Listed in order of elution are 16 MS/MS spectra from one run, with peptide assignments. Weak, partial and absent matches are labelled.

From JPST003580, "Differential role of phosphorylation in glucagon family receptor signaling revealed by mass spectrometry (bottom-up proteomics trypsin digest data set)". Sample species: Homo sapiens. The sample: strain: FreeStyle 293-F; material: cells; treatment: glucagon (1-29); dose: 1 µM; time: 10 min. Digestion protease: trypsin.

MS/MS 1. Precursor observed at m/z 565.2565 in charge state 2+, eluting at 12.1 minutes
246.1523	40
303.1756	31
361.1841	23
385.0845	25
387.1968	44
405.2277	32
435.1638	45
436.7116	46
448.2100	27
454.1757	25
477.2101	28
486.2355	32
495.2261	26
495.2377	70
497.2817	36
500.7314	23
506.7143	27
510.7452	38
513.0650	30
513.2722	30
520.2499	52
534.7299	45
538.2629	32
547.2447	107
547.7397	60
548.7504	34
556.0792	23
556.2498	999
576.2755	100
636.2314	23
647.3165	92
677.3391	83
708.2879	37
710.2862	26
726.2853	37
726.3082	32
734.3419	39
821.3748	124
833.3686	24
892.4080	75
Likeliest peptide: EEH[Carbamidomethyl]LC[Carbamidomethyl]TQR
Estimated confidence: 35%
Could also be: EE[Carbamidomethyl]HLC[Carbamidomethyl]TQR (confidence 10%); [Carbamidomethyl]-EEHLC[Carbamidomethyl]TQR (confidence 5%); something else (confidence 50%)
Peak assignments (top candidate):
556.25	parent-H2O^2+
677.34	y5
435.16	b3-H2O
387.20	y3-NH3
726.29	b5
708.29	b5-H2O
303.18	y2
500.73	y7^2+

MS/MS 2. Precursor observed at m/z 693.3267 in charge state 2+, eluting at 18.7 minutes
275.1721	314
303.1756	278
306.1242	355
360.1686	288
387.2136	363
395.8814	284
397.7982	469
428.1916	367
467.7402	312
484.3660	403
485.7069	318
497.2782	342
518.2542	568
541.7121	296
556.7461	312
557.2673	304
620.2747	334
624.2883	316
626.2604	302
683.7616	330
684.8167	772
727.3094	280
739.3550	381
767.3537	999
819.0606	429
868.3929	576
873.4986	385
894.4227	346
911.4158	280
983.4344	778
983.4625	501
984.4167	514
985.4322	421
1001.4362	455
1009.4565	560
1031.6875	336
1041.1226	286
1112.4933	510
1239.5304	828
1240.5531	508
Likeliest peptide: [Carbamidomethyl]-YRDQFTDQQK
Estimated confidence: 65%
Could also be: something else (confidence 35%)
Peak assignments:
767.35	b5
1239.53	b9
983.43	b7
684.82	parent-NH3^2+
868.39	b6
518.25	y4
1009.46	y8
739.36	a5
894.42	y7
620.27	b4
275.17	y2
360.17	b2-NH3

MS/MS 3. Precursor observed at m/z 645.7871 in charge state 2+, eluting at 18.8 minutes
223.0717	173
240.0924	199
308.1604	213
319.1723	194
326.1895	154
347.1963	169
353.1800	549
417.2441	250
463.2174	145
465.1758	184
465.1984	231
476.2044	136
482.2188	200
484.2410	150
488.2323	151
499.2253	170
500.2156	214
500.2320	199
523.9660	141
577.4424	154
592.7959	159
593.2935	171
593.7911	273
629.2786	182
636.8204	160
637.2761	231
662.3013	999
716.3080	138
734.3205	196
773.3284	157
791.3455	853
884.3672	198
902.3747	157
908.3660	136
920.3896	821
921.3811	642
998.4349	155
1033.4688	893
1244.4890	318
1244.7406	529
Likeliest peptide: EQLEEEE[Carbamidomethyl]EAK
Estimated confidence: 35%
Could also be: EQLEEE[Carbamidomethyl]EEAK (confidence 35%); something else (confidence 30%)
Peak assignments (top candidate):
662.30	y5
1033.47	y8
791.35	y6
920.39	y7
353.18	b3-H2O
637.28	parent-NH3^2+
482.22	b4-H2O
500.23	b4
629.28	b5
347.20	y3
773.33	y6-H2O
902.37	y7-H2O

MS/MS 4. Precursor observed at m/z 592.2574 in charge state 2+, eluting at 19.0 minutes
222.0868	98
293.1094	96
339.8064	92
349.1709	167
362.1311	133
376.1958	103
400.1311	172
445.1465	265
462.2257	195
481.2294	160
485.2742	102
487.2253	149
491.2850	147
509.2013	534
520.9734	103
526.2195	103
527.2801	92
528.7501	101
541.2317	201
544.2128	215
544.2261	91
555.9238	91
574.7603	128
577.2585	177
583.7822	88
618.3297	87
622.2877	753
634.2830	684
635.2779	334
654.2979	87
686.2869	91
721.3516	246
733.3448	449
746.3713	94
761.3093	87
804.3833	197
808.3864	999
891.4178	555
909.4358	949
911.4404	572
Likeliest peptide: M[Oxidation]GNATAIC[Carbamidomethyl]SDK
Estimated confidence: 70%
Could also be: something else (confidence 30%)
Peak assignments:
622.29	y5
509.20	y4
544.21	b6-H2O
349.17	y3
481.23	y9-H2O^2+

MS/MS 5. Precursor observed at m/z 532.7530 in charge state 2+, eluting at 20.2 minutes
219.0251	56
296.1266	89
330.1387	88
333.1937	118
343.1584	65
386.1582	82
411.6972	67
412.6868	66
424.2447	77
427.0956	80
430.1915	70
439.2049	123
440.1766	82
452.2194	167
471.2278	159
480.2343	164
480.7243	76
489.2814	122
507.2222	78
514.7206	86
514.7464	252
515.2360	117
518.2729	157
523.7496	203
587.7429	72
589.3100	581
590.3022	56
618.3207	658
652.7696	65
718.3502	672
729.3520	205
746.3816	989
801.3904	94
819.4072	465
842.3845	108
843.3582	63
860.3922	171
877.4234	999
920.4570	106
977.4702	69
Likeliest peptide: SGTTEANAWK
Estimated confidence: 99%
Could also be: n/a
Peak assignments:
718.35	y6
589.31	y5
819.41	y7
523.75	parent-H2O^2+
452.22	y8-NH3^2+
480.23	y9-H2O^2+
518.27	y4
333.19	y2
920.46	y8
801.39	y7-H2O
480.72	y9-NH3^2+
977.47	y9

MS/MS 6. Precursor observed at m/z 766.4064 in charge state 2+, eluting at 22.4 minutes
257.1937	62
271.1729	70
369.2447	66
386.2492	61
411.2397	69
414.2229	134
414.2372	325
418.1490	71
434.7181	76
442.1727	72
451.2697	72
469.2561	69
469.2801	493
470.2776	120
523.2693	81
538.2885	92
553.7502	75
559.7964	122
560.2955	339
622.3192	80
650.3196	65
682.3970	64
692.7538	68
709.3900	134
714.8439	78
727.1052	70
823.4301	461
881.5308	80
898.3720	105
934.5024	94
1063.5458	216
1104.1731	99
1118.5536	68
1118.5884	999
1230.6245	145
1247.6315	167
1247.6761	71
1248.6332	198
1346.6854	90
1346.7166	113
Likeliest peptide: [Carbamidomethyl]-KVEPPTPQEPGPAK
Estimated confidence: 30%
Could also be: K[Carbamidomethyl]VEPPTPQEPGPAK (confidence 5%); something else (confidence 65%)
Peak assignments (top candidate):
1118.59	y11
469.28	y5
823.43	y8
414.24	b3
1063.55	b9
1248.63	y12 iso1
1247.63	y12
709.39	b6
559.80	y11^2+
934.50	b8
523.27	b9-H2O^2+
650.32	int PPTPQE

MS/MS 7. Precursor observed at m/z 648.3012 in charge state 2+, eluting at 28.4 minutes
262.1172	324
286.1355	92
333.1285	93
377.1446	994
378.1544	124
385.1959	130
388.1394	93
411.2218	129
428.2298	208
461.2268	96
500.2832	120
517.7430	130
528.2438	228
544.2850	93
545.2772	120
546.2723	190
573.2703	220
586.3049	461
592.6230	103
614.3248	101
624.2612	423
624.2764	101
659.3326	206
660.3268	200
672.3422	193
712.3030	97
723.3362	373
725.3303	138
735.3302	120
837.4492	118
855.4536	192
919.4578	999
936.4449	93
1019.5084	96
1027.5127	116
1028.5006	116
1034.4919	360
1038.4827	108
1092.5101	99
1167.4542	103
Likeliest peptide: [Carbamidomethyl]-FGDPVVQSDM[Oxidation]K
Estimated confidence: 35%
Could also be: something else (confidence 65%)
Peak assignments:
919.46	y8
377.14	b3
624.26	y5
723.34	y6
1034.49	y9
262.12	b2
573.27	b5
672.34	b6
855.45	y8-CH4SO
517.74	y9^2+
411.22	int DPVV
545.28	a5
1027.51	y10-CH4SO

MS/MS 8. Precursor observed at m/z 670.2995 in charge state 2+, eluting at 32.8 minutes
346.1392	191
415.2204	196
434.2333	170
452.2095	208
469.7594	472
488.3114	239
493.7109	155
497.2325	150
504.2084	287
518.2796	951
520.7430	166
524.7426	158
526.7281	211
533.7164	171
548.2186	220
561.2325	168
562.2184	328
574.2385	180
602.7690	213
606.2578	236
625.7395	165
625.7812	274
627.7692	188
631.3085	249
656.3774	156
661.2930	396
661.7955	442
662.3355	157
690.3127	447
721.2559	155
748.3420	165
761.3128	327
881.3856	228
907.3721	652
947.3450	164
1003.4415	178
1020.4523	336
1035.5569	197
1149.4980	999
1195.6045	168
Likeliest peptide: KMEDSVGC[Carbamidomethyl]LETA
Estimated confidence: 99%
Could also be: n/a
Peak assignments:
1149.50	b10
907.37	b8
690.31	b6
661.80	parent-NH3^2+
661.29	parent-H2O^2+
1020.45	b9
504.21	b4
625.78	b11^2+
415.22	y4-H2O
1003.44	b9-NH3

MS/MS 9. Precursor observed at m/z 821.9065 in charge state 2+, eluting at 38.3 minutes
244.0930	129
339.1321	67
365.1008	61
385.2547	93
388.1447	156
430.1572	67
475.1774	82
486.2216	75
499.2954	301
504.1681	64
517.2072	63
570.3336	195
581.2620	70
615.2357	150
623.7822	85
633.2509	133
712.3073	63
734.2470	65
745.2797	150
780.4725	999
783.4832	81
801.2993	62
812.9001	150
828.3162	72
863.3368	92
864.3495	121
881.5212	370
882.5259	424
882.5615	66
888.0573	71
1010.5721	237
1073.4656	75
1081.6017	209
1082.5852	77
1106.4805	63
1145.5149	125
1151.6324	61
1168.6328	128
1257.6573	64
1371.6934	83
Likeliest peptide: GSQDSSAETPLAGGLPR
Estimated confidence: 99%
Could also be: n/a
Peak assignments:
780.47	y8
881.52	y9
499.30	y5
1010.57	y10
1081.60	y11
570.33	y6
388.14	b4
812.90	parent-H2O^2+
615.24	b7-H2O
633.25	b7
244.09	int QD
1168.63	y12
385.25	y3
863.34	b9
475.18	b5
1073.47	b11

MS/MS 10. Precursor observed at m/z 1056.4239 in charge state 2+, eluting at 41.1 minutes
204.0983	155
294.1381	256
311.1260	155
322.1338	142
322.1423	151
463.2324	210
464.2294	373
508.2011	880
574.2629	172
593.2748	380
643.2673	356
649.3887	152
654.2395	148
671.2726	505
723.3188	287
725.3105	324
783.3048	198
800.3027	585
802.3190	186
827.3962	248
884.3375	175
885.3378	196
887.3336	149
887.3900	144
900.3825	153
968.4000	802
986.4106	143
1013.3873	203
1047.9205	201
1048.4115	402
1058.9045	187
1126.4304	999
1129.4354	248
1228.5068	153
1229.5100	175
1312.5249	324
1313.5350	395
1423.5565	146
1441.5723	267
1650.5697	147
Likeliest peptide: [Carbamidomethyl]-TYADYESVNEC[Carbamidomethyl]MEGVC[Carbamidomethyl]K
Estimated confidence: 75%
Could also be: something else (confidence 25%)
Peak assignments:
1126.43	y9
508.20	b4
968.40	b8-H2O
800.30	b6
671.27	b5
1313.54	y11 iso1
643.27	a5
1312.52	y11
723.32	y6
1441.57	y12
463.23	y4
1047.92	parent-NH3^2+
1229.51	b10
574.26	y5-H2O
322.14	b2
887.33	b7
1423.56	y12-H2O
986.41	b8

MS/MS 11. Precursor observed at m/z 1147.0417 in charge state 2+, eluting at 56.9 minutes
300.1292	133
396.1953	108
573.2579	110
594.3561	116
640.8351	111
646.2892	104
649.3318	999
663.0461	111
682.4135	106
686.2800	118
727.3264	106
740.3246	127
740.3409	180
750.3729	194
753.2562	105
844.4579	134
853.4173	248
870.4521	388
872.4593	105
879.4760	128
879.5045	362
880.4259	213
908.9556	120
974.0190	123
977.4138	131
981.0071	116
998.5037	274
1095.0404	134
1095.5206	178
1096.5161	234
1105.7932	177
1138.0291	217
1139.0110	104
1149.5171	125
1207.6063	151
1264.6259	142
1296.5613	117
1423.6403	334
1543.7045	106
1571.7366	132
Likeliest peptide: GNQLC[Carbamidomethyl]ALLGADSDVETPSNFGK
Estimated confidence: 60%
Could also be: something else (confidence 40%)
Peak assignments:
649.33	y6
870.45	b8
1423.64	y14
998.50	b10
853.42	b8-NH3
1096.52	b11-NH3
1138.03	parent-H2O^2+
750.37	y7
740.34	b7-NH3
1095.52	b11-H2O
300.13	b3
396.20	b4-NH3
1543.70	b15

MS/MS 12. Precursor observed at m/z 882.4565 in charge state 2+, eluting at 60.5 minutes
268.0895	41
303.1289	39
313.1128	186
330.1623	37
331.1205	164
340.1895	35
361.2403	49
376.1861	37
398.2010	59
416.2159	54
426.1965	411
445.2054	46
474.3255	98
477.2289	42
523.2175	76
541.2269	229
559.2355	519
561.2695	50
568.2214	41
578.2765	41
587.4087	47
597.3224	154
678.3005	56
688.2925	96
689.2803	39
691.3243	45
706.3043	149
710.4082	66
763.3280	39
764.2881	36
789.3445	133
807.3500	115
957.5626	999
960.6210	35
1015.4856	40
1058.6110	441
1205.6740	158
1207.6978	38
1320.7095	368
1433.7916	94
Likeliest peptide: [Carbamidomethyl]-DGTIDFTPGSELLITK
Estimated confidence: 65%
Could also be: D[Carbamidomethyl]GTIDFTPGSELLITK (confidence 5%); something else (confidence 30%)
Peak assignments (top candidate):
957.56	y9
559.24	b5
1058.61	y10
426.20	b4-H2O
1320.71	y12
541.23	b5-H2O
313.11	b3-H2O
331.12	b3
1205.67	y11
597.32	int PGSELL
706.30	b6
789.34	b7-H2O
807.35	b7
474.33	y4
688.29	b6-H2O
1433.79	y13
361.24	y3
587.41	y5
303.13	a3
376.19	int IDF

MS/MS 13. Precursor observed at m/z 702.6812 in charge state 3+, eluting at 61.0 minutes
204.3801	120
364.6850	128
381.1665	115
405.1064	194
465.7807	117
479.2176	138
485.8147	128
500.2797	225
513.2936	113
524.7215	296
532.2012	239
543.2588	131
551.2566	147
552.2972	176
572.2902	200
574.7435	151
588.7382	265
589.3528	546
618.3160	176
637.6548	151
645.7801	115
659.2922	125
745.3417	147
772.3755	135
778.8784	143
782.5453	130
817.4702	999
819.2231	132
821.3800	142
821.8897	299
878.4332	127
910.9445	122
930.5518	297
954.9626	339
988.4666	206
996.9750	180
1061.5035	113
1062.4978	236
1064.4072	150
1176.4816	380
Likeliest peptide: IPH[Carbamidomethyl]FGYC[Carbamidomethyl]DEIDLTELVK
Estimated confidence: 25%
Could also be: [Carbamidomethyl]-IPHFGYC[Carbamidomethyl]DEIDLTELVK (confidence 10%); something else (confidence 65%)
Peak assignments (top candidate):
817.47	y7
589.35	y5
1176.48	b9
930.55	y8
588.74	b9^2+
988.47	y16-NH3^2+
405.11	int C[Carbamidomethyl]DE
996.98	y16^2+
552.30	b4
772.38	b6
659.29	int PH[Carbamidomethyl]FGY
465.78	y8^2+

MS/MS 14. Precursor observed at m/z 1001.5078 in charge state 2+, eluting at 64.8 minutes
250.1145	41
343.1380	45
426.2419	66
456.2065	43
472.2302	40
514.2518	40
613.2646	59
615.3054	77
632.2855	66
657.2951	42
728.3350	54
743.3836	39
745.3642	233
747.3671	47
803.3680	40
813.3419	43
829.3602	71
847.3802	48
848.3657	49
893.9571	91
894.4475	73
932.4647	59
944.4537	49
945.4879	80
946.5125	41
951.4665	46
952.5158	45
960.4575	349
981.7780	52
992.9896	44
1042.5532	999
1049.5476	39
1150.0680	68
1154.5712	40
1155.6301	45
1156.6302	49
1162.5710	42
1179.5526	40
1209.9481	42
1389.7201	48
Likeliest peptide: [Carbamidomethyl]-SAPWNSFLPPPPPMPGPR
Estimated confidence: 35%
Could also be: something else (confidence 65%)
Peak assignments:
1042.55	y10
960.46	b8
745.36	int PWNSFL
893.96	y16^2+
945.49	y9
829.36	b7-H2O
426.24	y4
632.29	int PWNSF
613.26	b5
932.46	a8
1156.63	y11 iso1
1389.72	y13
847.38	b7
1155.63	y11
992.99	parent-NH3^2+
1154.57	b10
743.38	y14-H2O^2+

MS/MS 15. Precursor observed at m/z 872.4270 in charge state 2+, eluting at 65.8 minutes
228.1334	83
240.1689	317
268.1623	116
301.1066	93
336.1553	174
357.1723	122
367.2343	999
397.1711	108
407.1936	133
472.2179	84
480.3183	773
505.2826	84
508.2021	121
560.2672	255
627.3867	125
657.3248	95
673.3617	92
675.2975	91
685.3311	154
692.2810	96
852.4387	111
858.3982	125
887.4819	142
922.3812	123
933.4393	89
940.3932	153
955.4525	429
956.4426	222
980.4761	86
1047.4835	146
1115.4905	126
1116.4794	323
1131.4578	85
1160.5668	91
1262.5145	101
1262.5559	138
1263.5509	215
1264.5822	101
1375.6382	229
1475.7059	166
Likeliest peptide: ATYATSDFTLLELNNA
Estimated confidence: 90%
Could also be: n/a
Peak assignments:
560.27	y5
336.16	b3
887.48	y8
407.19	b4

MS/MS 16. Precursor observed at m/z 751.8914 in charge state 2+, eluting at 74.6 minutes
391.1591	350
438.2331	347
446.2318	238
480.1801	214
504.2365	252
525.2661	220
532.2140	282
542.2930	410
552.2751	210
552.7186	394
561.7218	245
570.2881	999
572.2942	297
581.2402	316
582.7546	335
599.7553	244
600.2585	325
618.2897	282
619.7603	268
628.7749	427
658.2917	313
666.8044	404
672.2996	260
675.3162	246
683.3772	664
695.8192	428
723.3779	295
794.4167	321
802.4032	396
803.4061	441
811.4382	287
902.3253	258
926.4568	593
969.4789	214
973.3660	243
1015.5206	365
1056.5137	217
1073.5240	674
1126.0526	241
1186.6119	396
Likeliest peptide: LDQGGVIQDFINAL
Estimated confidence: 85%
Could also be: something else (confidence 15%)
Peak assignments:
570.29	b6
1073.52	b10
683.38	b7
926.46	b9
542.29	a6
802.40	y7-H2O
1186.61	b11
391.16	int QDF
811.44	b8
1056.51	b10-NH3
552.28	b6-H2O